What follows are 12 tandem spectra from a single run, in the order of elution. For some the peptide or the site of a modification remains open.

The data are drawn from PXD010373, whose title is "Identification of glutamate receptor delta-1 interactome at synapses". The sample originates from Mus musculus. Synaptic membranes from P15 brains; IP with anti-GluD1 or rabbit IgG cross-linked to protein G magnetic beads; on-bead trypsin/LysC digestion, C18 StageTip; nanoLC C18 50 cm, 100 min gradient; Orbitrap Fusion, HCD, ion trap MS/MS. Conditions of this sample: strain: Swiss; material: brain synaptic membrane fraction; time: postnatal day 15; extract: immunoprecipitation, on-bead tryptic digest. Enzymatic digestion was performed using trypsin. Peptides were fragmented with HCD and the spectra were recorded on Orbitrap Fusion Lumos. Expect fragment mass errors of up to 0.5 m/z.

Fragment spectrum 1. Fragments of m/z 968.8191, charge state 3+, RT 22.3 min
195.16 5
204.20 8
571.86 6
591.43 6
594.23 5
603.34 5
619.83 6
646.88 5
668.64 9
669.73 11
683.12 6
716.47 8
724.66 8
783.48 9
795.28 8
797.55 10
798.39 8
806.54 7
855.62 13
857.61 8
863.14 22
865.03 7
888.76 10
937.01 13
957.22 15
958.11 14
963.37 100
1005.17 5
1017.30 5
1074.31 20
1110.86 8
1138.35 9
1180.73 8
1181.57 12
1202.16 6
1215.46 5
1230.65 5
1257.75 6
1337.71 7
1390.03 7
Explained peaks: y(2) (204.20) | y(8) (797.55) | y(12) (1180.73) | y(21) 2+ (1074.31) | y(21) 3+ (716.47) | y(22) 2+ (1138.35) | y(23) 2+ (1181.57) | b(8) (855.62) | b(15) 2+ (806.54) | b(16) 2+ (863.14)
ID: QSQAQSKPTTPEKAELPNGDHAQSGLGK (0.90)
Molecular formula: C121H198N38O45
Precursor mass error: -0.6 ppm
Source protein: Brefeldin A-inhibited guanine nucleotide-exchange protein 2 (Arfgef2, A2A5R2)
Precursor neutral mass: 2903.435 Da
Stretches of unproven order: Q1-Q5, T9-E15, P17-D20, H21-L26, G27-K28

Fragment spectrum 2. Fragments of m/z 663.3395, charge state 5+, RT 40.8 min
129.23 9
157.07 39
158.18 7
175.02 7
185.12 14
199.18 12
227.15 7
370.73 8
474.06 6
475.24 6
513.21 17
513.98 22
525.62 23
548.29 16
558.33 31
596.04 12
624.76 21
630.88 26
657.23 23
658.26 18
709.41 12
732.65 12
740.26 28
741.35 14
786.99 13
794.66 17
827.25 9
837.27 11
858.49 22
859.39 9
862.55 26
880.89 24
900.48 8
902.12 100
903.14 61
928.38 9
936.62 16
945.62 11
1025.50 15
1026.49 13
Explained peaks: y(1) (175.02) | y(3) 2+ (185.12) | y(7) (827.25) | y(8) (928.38) | y(9) (1025.50) | y(9) 2+ (513.21) | y(15) 3+ (548.29) | b(13) 2+ (786.99) | b(14) 3+ (558.33) | b(15) 2+ (902.12) | b(16) 2+ (945.62) | b(16) 3+ (630.88) | y(1)-H2O (157.07) | b(8)-H2O 2+ (475.24) | b(16)-H2O 2+ (936.62) | a(1) (129.23) | y(9) 13C (1026.49)
ID: RPHAHLRVPHLEEVMSPVTTPTDEDVGHR (0.90)
Molecular formula: C142H226N46O44S
Precursor mass error: +0.9 ppm
Source protein: Protein Aster-B (Gramd1b, Q80TI0)
Precursor neutral mass: 3311.661 Da
Stretches of unproven order: R1-E13, P17-T20, D23-V26, G27-H28

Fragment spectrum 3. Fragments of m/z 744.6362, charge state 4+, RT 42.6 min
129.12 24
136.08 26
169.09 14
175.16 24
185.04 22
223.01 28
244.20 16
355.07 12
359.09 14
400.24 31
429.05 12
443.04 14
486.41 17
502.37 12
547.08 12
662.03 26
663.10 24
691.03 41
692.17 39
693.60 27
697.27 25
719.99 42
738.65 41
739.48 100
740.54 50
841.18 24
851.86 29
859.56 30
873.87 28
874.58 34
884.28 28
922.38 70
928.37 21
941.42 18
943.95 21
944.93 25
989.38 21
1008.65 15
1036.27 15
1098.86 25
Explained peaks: y(1) (175.16) | y(3) (400.24) | y(16) 2+ (943.95) | b(12) 2+ (691.03) | b(23) 3+ (859.56) | a(2) (185.04) | Y immonium (136.08)
ID: VLDKDANFSVYQVDKELSTASHKPQR (0.90)
Molecular formula: C130H207N37O43
Precursor mass error: +0.3 ppm
Source protein: PH and SEC7 domain-containing protein 3 (Psd3, Q2PFD7)
Precursor neutral mass: 2974.516 Da
Stretches of unproven order: V1-V10, Y11-Q12, V13-K23, P24-Q25

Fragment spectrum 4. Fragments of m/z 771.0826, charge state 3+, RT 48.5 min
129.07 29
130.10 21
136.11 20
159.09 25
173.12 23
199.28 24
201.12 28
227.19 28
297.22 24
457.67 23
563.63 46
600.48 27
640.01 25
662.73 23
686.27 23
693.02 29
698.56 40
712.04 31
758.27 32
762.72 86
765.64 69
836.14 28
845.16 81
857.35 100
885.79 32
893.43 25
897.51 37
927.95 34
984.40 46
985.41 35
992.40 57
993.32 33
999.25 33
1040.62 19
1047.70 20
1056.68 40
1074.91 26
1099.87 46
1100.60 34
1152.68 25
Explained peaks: y(9) (897.51) | y(10) (984.40) | y(17) 2+ (927.95) | y(18) 2+ (992.40) | y(20) 2+ (1099.87) | b(2) (201.12) | y(1)-H2O (129.07) | a(2) (173.12) | a(6) (686.27) | a(9) (1040.62) | y(6) or b(10) 2+ (600.48) | y(10) 13C (985.41)
ID: ISQQQEQLLMKSPTVPTPGTK (0.90)
Molecular formula: C100H171N27O33S
Precursor mass error: +0.3 ppm
Source protein: Calmodulin-regulated spectrin-associated protein 1 (Camsap1, A2AHC3)
Precursor neutral mass: 2310.226 Da
Stretches of unproven order: Q5-K11, P13-K21

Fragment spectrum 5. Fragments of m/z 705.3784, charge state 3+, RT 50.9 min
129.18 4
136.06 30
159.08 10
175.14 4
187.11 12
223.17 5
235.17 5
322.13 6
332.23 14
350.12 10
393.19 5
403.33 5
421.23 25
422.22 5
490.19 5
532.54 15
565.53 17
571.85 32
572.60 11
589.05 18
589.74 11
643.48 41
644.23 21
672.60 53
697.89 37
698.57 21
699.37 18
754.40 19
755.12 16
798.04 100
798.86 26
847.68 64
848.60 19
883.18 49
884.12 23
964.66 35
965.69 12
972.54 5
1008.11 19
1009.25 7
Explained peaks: y(1) (175.14) | y(10) 2+ (571.85) | y(12) 2+ (697.89) | y(14) 2+ (798.04) | y(14) 3+ (532.54) | y(15) 2+ (847.68) | y(15) 3+ (565.53) | y(16) 2+ (883.18) | y(16) 3+ (589.05) | y(17) 2+ (964.66) | y(17) 3+ (643.48) | y(18) 2+ (1008.11) | y(18) 3+ (672.60) | b(2) (187.11) | b(3) (350.12) | b(4) (421.23) | b(9) (972.54) | y(4)-NH3 (490.19) | b(3)-H2O (332.23) | b(4)-H2O (403.33) | a(2) (159.08) | a(3) (322.13) | a(4) (393.19) | y(13) 2+ or b(14) 2+ (754.40) | Y immonium (136.06) | b(4) 13C (422.22)
ID: VSYAVSLHDLPARPTAFNR (0.99)
Molecular formula: C95H148N28O27
Precursor mass error: +3.1 ppm
Source protein: Transmembrane and coiled-coil domains protein 2 (Tmcc2, Q80W04)
Precursor neutral mass: 2113.113 Da
Stretches of unproven order: S6-L7, H8-D9, L10-N18

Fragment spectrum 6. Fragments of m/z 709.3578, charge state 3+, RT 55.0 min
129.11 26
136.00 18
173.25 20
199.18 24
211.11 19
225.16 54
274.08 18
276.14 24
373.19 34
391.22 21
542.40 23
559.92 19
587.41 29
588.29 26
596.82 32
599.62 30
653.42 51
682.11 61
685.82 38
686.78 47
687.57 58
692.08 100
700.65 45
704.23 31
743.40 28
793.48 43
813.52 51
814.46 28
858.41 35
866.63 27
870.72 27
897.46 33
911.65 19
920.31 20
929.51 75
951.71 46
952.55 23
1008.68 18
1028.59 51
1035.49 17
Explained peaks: y(2) (276.14) | y(5) (587.41) | y(12) 2+ (686.78) | y(15) 2+ (866.63) | y(17) 2+ (951.71) | b(2) (225.16) | b(5) (542.40) | y(1)-H2O (129.11)
ID: SHGIFPDPSKDMQVPTIEK (0.90)
Molecular formula: C94H148N24O30S
Precursor mass error: +0.1 ppm
Source protein: Protein piccolo (Pclo, Q9QYX7)
Precursor neutral mass: 2125.052 Da
Stretches of unproven order: S1-H2, G3-I4, P6-D7, P8-V14, P15-I17, E18-K19

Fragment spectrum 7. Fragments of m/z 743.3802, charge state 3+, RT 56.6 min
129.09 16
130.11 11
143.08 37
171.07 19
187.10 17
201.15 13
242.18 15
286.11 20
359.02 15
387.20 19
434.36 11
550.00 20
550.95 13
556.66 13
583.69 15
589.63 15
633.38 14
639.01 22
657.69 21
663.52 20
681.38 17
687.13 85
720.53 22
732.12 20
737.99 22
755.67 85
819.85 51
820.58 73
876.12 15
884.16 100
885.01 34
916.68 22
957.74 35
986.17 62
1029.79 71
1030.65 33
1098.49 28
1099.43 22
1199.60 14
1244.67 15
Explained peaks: y(11) 2+ (663.52) | y(13) 2+ (755.67) | y(14) 2+ (819.85) | y(15) 2+ (884.16) | y(16) 2+ (957.74) | y(16) 3+ (639.01) | y(17) 2+ (986.17) | y(17) 3+ (657.69) | y(18) 2+ (1029.79) | y(18) 3+ (687.13) | b(2) (171.07) | b(11)-H2O (1098.49) | b(11)-H2O 2+ (550.00) | b(12)-H2O (1199.60) | a(2) (143.08) | b(11)-H2O 13C (1099.43)
ID: GLSGFQEALNVTSHRVEMPR (0.90)
Molecular formula: C95H154N30O30S
Precursor mass error: +0.9 ppm
Source protein: Traf2 and NCK-interacting protein kinase (Tnik, P83510)
Precursor neutral mass: 2227.119 Da
Stretches of unproven order: G1-L2, A8-L9, N10-R20

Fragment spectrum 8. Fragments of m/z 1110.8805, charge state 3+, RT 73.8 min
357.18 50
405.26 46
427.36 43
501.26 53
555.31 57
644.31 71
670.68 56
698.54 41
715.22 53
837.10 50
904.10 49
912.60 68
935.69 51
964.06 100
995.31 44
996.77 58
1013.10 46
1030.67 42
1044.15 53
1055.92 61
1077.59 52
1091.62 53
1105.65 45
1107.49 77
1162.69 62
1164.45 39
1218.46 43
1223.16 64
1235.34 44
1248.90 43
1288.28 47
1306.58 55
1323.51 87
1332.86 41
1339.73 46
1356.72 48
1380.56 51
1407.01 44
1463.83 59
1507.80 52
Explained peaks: y(6) (644.31) | y(7) (715.22) | y(13) (1306.58) | y(18) 2+ (912.60) | y(20) 2+ (996.77) | y(28) 2+ (1463.83) | b(4) (405.26) | b(12) (1339.73) | b(14) (1507.80) | b(19) 2+ (1013.10) | b(24) 2+ (1235.34)
ID: VYAADPYHHTLAPAPTYGVGAMNAFAPLTDAK (0.60); other (0.40)
Precursor neutral mass: 3329.620 Da

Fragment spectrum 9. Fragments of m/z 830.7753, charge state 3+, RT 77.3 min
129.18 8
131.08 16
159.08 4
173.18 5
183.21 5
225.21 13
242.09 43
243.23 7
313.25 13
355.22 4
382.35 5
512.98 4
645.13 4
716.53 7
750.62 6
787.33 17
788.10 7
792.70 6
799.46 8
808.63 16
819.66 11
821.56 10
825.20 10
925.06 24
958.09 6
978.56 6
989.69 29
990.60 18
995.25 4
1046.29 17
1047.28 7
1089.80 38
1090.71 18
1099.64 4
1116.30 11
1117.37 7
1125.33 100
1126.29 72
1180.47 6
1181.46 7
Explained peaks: y(6) (716.53) | y(8) (978.56) | y(16) 2+ (925.06) | y(17) 2+ (989.69) | y(18) 2+ (1046.29) | y(19) 2+ (1089.80) | y(20) 2+ (1125.33) | y(20) 3+ (750.62) | b(2) (242.09) | b(3) (313.25) | y(1)-H2O (129.18) | y(20)-H2O 2+ (1116.30) | y(21)-H2O 3+ (787.33) | b(2)-NH3 (225.21) | b(4)-H2O (382.35) | b(15)-H2O 2+ (821.56) | b(20)-H2O 2+ (1099.64) | precursor-H2O 3+ (825.20)
ID: LQASIEASQELDKVFDAIEQKK (0.90)
Molecular formula: C109H180N28O38
Precursor mass error: +1.1 ppm
Source protein: Inverted formin-2 (Inf2, Q0GNC1)
Precursor neutral mass: 2489.304 Da
Stretches of unproven order: L1-Q2, A7-V14, F15-D16, A17-K22

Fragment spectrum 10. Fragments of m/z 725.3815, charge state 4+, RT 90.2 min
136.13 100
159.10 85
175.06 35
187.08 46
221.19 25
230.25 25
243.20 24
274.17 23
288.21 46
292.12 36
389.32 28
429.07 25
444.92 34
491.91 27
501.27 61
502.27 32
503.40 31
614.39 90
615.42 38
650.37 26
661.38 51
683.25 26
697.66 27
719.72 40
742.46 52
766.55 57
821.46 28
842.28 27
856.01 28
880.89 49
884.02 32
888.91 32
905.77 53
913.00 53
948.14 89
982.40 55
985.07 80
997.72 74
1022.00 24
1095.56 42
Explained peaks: y(1) (175.06) | y(2) (288.21) | y(4) (501.27) | y(5) (614.39) | y(6) (742.46) | b(2) (274.17) | b(14) 2+ (884.02) | b(16) 2+ (948.14) | b(17) 2+ (997.72) | b(18) 3+ (719.72) | Y immonium (136.13) | W immonium (159.10) | y(5) 13C (615.42)
ID: SWSEKELKELFEPYGAVYQINVLR (0.90)
Molecular formula: C135H204N32O39
Precursor mass error: +0.2 ppm
Source protein: CUGBP Elav-like family member 2 (Celf2, Q9Z0H4)
Precursor neutral mass: 2897.497 Da
Stretches of unproven order: S1-W2, S3-Y14, G15-A16, N21-V22

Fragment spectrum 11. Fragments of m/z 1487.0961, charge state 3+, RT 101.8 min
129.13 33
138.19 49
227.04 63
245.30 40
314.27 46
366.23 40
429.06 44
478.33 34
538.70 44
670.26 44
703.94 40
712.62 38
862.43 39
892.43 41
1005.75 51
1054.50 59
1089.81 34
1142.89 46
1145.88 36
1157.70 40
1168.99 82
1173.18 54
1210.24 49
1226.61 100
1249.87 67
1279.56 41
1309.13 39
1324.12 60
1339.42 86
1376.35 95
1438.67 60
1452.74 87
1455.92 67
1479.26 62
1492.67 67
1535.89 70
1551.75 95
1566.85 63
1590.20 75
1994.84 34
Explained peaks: none made
ID: unknown
Precursor neutral mass: 4458.266 Da

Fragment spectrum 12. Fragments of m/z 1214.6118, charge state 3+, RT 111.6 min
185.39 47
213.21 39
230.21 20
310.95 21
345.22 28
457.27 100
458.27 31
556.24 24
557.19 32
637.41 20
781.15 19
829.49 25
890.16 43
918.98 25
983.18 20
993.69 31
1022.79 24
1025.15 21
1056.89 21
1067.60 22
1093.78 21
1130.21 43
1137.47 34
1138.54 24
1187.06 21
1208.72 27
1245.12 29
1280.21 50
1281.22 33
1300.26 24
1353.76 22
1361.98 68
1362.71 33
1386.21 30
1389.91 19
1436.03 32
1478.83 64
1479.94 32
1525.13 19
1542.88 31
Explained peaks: none made
ID: unassigned
Precursor neutral mass: 3640.814 Da